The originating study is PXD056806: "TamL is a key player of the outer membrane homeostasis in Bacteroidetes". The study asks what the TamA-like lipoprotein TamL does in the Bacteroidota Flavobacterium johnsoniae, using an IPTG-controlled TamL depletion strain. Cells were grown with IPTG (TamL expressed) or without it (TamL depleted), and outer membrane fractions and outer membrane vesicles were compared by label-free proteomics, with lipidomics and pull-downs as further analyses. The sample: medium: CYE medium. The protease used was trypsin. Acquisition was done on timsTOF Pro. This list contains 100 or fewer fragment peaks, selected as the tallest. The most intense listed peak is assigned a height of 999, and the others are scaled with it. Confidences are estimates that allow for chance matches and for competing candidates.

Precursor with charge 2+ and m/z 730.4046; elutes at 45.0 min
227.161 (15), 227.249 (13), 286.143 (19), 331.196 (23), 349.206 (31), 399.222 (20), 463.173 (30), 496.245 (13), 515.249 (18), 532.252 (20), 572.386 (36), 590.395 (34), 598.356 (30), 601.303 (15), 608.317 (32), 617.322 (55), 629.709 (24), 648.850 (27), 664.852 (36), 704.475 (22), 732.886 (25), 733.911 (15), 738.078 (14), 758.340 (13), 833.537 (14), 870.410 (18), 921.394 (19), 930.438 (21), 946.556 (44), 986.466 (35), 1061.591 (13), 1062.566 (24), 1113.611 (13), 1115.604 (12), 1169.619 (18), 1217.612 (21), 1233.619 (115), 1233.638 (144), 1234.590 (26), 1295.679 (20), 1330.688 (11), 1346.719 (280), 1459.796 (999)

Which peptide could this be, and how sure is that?
ILGDDDQLKITTK (high, 99%)

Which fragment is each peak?
LGD internal at 286.14, y3-H2O at 331.20, y3 at 349.21, b4 at 399.22, b5-H2O at 496.25, y5-H2O at 572.39, y5 at 590.40, y11-H2O++ at 608.32, y11++ at 617.32, b12-NH3++ at 648.85, y12-H2O++ at 664.85, b8 at 870.41, y8 at 946.56, y9 at 1061.59, y11 at 1233.64, b12-H2O at 1295.68, y12 at 1346.72, prec at 1459.80

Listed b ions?
b4 and b8.